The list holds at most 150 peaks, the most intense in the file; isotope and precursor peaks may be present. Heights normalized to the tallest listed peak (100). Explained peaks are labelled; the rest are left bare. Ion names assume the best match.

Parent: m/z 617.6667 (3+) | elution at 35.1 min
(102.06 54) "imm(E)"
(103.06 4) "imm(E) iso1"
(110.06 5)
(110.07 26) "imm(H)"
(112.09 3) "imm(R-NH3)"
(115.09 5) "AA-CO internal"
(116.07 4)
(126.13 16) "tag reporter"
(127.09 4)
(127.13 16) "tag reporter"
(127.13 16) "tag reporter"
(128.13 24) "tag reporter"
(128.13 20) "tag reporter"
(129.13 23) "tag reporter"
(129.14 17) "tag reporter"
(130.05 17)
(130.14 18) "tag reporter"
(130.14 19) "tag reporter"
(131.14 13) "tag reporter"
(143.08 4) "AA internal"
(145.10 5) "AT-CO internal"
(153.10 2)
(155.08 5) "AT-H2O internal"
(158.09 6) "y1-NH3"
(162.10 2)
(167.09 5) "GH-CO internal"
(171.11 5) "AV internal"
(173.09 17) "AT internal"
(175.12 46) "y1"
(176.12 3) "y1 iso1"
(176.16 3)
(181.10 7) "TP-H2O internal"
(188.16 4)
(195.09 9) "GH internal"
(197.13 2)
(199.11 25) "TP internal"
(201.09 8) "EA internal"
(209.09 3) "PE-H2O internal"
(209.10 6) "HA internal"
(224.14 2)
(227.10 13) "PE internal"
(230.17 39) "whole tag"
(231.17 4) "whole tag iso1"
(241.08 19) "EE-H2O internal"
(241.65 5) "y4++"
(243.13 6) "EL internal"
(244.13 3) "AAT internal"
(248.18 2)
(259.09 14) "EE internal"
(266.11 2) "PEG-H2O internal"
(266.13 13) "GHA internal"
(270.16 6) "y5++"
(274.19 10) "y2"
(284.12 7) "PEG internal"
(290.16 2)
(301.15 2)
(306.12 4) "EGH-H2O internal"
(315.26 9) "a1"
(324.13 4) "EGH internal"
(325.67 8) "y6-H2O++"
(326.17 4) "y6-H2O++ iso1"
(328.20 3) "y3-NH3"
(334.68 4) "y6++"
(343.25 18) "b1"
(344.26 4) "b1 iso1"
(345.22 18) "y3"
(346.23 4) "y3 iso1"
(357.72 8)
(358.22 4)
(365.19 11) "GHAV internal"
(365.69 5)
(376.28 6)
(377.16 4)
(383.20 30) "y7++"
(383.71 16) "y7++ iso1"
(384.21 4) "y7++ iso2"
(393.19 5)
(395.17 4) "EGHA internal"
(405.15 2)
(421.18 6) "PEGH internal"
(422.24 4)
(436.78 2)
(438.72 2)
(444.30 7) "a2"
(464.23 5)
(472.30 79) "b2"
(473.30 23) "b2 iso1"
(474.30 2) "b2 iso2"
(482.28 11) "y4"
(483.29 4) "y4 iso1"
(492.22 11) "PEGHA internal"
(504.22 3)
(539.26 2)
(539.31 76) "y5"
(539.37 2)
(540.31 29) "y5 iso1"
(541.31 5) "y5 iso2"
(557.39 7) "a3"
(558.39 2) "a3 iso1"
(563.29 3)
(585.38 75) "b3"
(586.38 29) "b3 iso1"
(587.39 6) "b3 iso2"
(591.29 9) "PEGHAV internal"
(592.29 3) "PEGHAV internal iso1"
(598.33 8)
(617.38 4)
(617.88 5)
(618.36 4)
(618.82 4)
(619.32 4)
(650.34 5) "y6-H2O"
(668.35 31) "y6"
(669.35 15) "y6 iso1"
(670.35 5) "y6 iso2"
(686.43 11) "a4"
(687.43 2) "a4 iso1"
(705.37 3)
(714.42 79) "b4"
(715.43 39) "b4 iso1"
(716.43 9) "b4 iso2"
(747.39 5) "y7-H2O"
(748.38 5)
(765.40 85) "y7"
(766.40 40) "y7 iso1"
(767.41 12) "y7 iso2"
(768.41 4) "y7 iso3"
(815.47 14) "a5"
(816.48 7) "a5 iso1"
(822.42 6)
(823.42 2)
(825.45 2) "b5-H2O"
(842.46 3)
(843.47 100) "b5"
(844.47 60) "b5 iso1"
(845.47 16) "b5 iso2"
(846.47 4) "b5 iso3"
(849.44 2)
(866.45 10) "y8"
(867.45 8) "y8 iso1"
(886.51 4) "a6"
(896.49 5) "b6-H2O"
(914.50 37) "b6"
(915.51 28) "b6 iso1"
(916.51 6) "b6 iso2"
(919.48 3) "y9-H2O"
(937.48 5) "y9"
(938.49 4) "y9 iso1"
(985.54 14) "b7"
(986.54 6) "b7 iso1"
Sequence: (tmt)-LELEEAATPEGHAVR [0.99]
Mods: a TMT 6/10/11-plex tag on the N-terminus | Calculated mass: 1849.9737 Da | Intensity explained: 92% | Cleavages seen: 14 of 14 | Source protein: Laminin subunit alpha-5 (Lama5, Q61001) | Protein positions: 881-895 | Species: Mus musculus | Measured neutral mass: 1849.978 Da

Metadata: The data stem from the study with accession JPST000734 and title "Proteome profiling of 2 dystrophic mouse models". Source organism: Mus musculus. Recorded for this sample: strain: C57BL/6 background; material: tibialis anterior muscle; health: mixed: healthy and Duchenne muscular dystrophy models; multiplexed genotypes: wild type, mdx, mdx52 (3 mice each); fraction: IEF fraction 47. Peptides were produced with trypsin as the protease. The fragmentation method was HCD, and the measurements were made on Q Exactive.